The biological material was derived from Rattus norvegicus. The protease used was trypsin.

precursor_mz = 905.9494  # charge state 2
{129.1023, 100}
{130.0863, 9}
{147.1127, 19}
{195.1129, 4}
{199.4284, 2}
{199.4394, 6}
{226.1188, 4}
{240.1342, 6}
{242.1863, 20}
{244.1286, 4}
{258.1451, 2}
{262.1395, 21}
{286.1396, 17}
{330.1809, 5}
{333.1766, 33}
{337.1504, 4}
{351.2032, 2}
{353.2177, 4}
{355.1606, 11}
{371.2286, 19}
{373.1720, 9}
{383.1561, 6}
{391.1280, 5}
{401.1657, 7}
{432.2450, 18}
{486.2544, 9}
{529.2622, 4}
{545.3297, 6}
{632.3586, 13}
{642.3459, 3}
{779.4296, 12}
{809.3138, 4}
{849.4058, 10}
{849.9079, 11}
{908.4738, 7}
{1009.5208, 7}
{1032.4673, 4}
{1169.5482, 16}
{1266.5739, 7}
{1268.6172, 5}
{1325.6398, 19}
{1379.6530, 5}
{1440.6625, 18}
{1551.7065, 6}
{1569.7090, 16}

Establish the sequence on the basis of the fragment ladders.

For the precursor at m/z 905.9494 in charge state 2+, the neutral mass is 1809.884 Da.

Take water plus a proton (19.018) as the start and read the y series from the C-terminus:
y1 147.1127: +128.0949 = K
y2 262.1395: +115.0268 = D
y3 333.1766: +71.0371 = A
y4 432.2450: +99.0684 = V
y5 545.3297: +113.0847 = L/I
y6 632.3586: +87.0289 = S
y7 779.4296: +147.0710 = F
y8 908.4738: +129.0442 = E
y9 1009.5208: +101.0470 = T
y10 1169.5482: +160.0274 = C(+57.02)
y11 1268.6172: +99.0690 = V
y12 1325.6398: +57.0226 = G
y13 1440.6625: +115.0227 = tentatively D
y14 1569.7090: +129.0465 = E
Between the last y ion and the whole peptide (MH+): 241.18 = tentatively K + L/I, order unknown

b series, N-terminal residue first, counted from a proton (1.007):
b2 242.1863: +241.1790 = tentatively K + L/I, order unknown
b3 371.2286: +129.0423 = E
b4 486.2544: +115.0258 = tentatively D
b(n) 642.3459: +156.0915 = tentatively R, or G + V, order unknown
b(n) 1032.4673: +390.1214 = a gap that this step does not resolve
b(n) 1266.5739: +234.1066 = tentatively A + Y, or F + S, or H + P, order unknown
b(n) 1379.6530: +113.0791 = L/I

So far the sequence reads (241.1790 Da)E(115.0258 Da)GVC[Carbamidomethyl]TEFSLVADK, with masses in place of the unread parts. Read L as L or I.

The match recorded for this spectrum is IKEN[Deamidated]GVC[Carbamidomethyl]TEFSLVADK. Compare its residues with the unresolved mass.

IK accounts for the 241.1790 gap (calc. 241.179).
N[Deamidated] accounts for the 115.0258 gap (calc. 115.027).
Its calculated mass is 1809.882 Da, and the precursor gives 1809.884.

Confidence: almost certain
What each peak is:
129.1023: y1-H2O
130.0863: y1-NH3
147.1127: y1
240.1342: internal-KE-H2O
242.1863: b2
244.1286: y2-H2O
258.1451: internal-KE
262.1395: y2
286.1396: internal-VAD
333.1766: y3
353.2177: b3-H2O
355.1606: internal-KEN[Deamidated]-H2O
371.2286: b3
373.1720: internal-KEN[Deamidated]
391.1280: internal-C[Carbamidomethyl]TE
401.1657: internal-EN[Deamidated]GV
432.2450: y4
486.2544: b4
545.3297: y5
632.3586: y6
642.3459: b6
779.4296: y7
849.4058: y15++
849.9079: y15++ M+1
908.4738: y8
1009.5208: y9
1032.4673: b9
1169.5482: y10
1266.5739: b11
1268.6172: y11
1325.6398: y12
1379.6530: b12
1440.6625: y13
1551.7065: y14-H2O
1569.7090: y14